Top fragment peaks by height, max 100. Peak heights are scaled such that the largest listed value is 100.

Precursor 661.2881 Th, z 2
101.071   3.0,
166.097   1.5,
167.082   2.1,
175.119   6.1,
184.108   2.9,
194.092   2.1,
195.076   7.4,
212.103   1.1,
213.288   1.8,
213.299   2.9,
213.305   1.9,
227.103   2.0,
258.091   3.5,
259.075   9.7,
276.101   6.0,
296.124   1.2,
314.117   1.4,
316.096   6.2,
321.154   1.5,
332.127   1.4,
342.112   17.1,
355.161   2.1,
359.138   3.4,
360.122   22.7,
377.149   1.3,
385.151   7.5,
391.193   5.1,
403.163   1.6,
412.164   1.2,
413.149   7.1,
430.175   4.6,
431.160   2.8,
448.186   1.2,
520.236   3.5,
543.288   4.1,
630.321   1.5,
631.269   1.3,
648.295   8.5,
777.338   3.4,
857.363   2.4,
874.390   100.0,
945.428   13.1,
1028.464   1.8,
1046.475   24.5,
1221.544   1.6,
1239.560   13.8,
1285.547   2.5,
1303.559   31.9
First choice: QM(+15.99)TAPEQESER
Est. probability: 0.99
PTMs: oxidation on M2
Elemental formula: C51H84N16O23S
Monoisotopic mass: 1320.5616 Da
Intensity explained: 65%
Cleavages seen: 8 of 10
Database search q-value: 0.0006
Order taken from the database: Q1-M2, S9-E10
Peak labels: {"101.071": "a1", "175.119": "y1", "212.103": "b2-CH4SO", "227.103": "int PE", "258.091": "b2-H2O", "259.075": "b2-NH3", "276.101": "b2", "355.161": "int PEQ", "359.138": "b3-H2O", "360.122": "b3-NH3", "377.149": "b3", "391.193": "y3", "430.175": "b4-H2O", "431.160": "b4-NH3", "448.186": "b4", "520.236": "y4", "631.269": "y5-NH3", "648.295": "y5", "777.338": "y6", "857.363": "y7-NH3", "874.390": "y7", "945.428": "y8", "1028.464": "y9-H2O", "1046.475": "y9"}

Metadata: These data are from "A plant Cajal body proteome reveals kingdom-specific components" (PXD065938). Sampled organism(s): Nicotiana benthamiana. Sample conditions: material: leaf; extract: streptavidin-enriched biotinylated proteins; treatment: biotin labelling; method: Q Exactive HF, top7; pooled peak list. Protein cleavage by trypsin. Peaks come from MaxQuant's processed lists, in which most multiply charged fragments are given as 1+.